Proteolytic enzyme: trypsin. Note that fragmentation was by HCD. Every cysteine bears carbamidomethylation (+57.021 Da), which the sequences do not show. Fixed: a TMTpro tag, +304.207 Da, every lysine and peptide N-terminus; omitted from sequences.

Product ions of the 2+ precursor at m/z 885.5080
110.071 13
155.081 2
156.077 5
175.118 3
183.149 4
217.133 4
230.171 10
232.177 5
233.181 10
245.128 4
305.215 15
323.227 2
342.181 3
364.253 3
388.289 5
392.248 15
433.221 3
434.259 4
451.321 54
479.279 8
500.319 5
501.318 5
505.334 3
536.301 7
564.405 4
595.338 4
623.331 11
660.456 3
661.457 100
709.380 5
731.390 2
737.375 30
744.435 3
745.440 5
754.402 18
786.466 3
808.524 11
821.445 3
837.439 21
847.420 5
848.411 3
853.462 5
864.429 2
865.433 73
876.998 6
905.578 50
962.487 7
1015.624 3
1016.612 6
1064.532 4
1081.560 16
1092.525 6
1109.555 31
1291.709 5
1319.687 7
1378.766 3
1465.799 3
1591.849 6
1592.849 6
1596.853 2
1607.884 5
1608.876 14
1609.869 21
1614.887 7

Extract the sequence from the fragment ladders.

The uncharged mass of the precursor at m/z 885.5080 (2+) is 1769.001 Da.

Reading the y ions from the C-terminus, with water plus a proton (19.018) as the start:
y1 451.321: +432.303 = K(+304.21)
y2 564.405: +113.084 = L/I
y3 661.457: +97.052 = P
y4 808.524: +147.067 = F
y5 905.578: +97.054 = P
y 1378.766: +473.188 = a gap that this step does not resolve
Final y -> MH+: 391.24 = S with the terminal +304.21

Reading from the N-terminal end, the b series starts at a proton (1.007):
b1 392.248: +391.241 = S with the terminal +304.21
b2 479.279: +87.031 = S
b3 536.301: +57.022 = G
b4 623.331: +87.030 = S
b5 737.375: +114.044 = N
b6 865.433: +128.058 = Q
b7 962.487: +97.054 = P
b8 1109.555: +147.068 = F
b10 1319.687: +210.132 = a gap (could be L/I + P, in either order)
What is left from the last b ion to MH+ less water: 432.31 = K(+304.21)

Match: SSGSNQPFPIK, calculated mass 1768.997 Da. These steps cannot tell L from I.

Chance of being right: 99%
Fragment ions: 217.133 (int(PF-CO)); 245.128 (int(PF)); 305.215 (tag ion); 342.181 (int(PFP)); 364.253 (a1); 392.248 (b1); 451.321 (y1); 479.279 (b2); 536.301 (b3); 564.405 (y2); 595.338 (a4); 623.331 (b4); 661.457 (y3); 709.380 (a5); 737.375 (b5); 808.524 (y4); 837.439 (a6); 847.420 (b6-H2O); 848.411 (b6-NH3); 865.433 (b6); 876.998 (parent-NH3(2+)); 905.578 (y5); 962.487 (b7); 1016.612 (y6-NH3); 1081.560 (a8); 1092.525 (b8-NH3); 1109.555 (b8); 1319.687 (b10); 1378.766 (y10)